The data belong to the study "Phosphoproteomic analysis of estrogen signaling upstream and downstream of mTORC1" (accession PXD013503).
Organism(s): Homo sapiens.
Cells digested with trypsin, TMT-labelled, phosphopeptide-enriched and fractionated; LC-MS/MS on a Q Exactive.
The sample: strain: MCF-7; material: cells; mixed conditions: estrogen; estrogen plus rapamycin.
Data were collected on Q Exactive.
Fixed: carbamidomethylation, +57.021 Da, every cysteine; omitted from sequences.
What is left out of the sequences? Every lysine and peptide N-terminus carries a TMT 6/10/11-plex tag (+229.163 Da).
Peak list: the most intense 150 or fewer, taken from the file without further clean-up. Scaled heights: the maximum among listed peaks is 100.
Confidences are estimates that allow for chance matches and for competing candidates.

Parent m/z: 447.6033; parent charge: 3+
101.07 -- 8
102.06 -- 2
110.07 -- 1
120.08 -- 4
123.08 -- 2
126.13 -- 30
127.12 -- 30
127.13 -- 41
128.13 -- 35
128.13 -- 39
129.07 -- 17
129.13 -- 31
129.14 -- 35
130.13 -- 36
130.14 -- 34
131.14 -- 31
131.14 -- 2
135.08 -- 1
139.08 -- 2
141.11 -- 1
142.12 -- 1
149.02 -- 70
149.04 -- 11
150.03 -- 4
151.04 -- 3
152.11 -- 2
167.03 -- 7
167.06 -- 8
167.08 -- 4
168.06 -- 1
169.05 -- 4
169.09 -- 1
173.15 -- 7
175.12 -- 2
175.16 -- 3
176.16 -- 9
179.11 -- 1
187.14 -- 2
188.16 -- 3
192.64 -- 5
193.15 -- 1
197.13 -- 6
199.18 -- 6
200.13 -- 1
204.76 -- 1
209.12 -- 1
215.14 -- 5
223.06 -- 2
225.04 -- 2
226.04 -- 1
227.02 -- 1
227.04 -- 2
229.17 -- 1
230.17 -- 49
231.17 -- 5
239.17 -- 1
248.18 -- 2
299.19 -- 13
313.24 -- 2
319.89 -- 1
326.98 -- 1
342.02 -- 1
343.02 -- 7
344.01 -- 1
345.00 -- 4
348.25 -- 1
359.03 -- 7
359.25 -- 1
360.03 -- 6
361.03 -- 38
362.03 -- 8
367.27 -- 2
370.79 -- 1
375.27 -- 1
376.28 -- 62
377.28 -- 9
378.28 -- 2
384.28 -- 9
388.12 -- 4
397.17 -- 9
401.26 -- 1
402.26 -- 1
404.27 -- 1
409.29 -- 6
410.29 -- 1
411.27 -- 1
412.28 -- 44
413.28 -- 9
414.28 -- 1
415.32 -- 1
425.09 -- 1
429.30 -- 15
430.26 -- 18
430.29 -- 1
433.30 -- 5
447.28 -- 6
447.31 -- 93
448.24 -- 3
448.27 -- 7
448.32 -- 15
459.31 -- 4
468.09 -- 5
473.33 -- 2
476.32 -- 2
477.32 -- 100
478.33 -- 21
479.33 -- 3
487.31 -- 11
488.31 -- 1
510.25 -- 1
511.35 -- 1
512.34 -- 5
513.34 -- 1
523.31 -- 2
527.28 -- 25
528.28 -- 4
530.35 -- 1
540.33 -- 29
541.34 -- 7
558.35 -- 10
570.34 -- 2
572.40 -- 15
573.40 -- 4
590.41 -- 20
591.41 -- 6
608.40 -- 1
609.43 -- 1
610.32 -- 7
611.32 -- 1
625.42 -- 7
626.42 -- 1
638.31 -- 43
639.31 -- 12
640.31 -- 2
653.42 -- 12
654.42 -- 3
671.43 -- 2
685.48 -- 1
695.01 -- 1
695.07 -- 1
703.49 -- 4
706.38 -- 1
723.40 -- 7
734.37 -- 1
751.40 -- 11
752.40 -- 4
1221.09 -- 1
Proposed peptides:
1. S[Phospho]LQLLTK, probability 0.50
2. S[Phospho]LQLITK, probability 0.50
I/L variants: identical fragment masses.
Observed mass: 1339.788 Da
Assignments for the first candidate: 477.32 = y2, 376.28 = y1, 230.17 = intact tag, 412.28 = b2-98, 638.31 = b3, 127.13 = reporter ion, 128.13 = reporter ion, 130.13 = reporter ion, 128.13 = reporter ion, 129.14 = reporter ion, 130.14 = reporter ion, 129.13 = reporter ion, 131.14 = reporter ion, 127.12 = reporter ion, 126.13 = reporter ion, 540.33 = b3-98, 478.33 = y2+i, 590.41 = y3, 572.40 = y3-18, 639.31 = b3+i, 653.42 = b4-98, 751.40 = b4, 413.28 = b2-98+i, 377.28 = y1+i, 397.17 = b1, 101.07 = imm Q, 541.34 = b3-98+i, 723.40 = a4, 610.32 = a3, 197.13 = int. LT-18, 591.41 = y3+i, 231.17 = intact tag+i, 215.14 = int. LT, 573.40 = y3-18+i, 459.31 = y2-18, 703.49 = y4, 752.40 = b4+i, 654.42 = b4-98+i, 479.33 = y2+2i, 131.14 = reporter ion, 187.14 = int. LT-28, 378.28 = y1+2i, 640.31 = b3+2i, 239.17 = y2^2, 734.37 = b4-17, 359.25 = y1-17, 611.32 = a3+i, 685.48 = y4-18, 414.28 = b2-98+2i, 510.25 = b2